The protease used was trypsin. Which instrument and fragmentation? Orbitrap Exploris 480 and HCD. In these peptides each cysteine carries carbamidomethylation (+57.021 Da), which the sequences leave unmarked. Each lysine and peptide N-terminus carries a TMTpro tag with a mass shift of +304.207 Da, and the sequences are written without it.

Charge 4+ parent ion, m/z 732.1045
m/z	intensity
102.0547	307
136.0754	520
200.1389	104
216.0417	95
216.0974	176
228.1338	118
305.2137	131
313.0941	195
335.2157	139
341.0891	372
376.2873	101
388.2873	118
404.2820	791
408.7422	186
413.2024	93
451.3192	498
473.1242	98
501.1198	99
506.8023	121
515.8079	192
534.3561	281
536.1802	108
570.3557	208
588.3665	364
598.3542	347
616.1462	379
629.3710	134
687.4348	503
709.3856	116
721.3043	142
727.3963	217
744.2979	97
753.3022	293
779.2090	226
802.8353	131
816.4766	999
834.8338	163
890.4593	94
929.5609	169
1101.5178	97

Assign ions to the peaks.
451.3192 -> y1, 598.3542 -> y2, 727.3963 -> y3, 890.4593 -> y4, 753.3022 -> y8 2+, 834.8338 -> y9 2+, 404.2820 -> b1, 588.3665 -> b3, 687.4348 -> b4, 816.4766 -> b5, 929.5609 -> b6, 534.3561 -> y2-CH4SO, 709.3856 -> y3-H2O, 1101.5178 -> y6-CH4SO, 721.3043 -> y8-CH4SO 2+, 744.2979 -> y8-H2O 2+, 802.8353 -> y9-CH4SO 2+, 570.3557 -> b3-H2O, 376.2873 -> a1, 200.1389 -> NL-CO internal, 216.0974 -> TN internal, 228.1338 -> NL internal, 313.0941 -> PY[Phospho]-CO internal, 341.0891 -> PY[Phospho] internal, 413.2024 -> PSVE internal, 501.1198 -> PY[Phospho]C internal, 616.1462 -> PY[Phospho]CD internal, 779.2090 -> PY[Phospho]CDY internal, 102.0547 -> Imm-E, 136.0754 -> Imm-Y, 216.0417 -> Imm-Y(ph), 305.2137 -> intact tag

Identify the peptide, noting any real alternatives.
VPSVELTNLYPY[Phospho]CDYEM[Oxidation]K
How sure: probable
Other candidates: VPSVELTNLY[Phospho]PYCDYEM[Oxidation]K [outside chance]; VPSVELTNLYPYCDY[Phospho]EM[Oxidation]K [outside chance]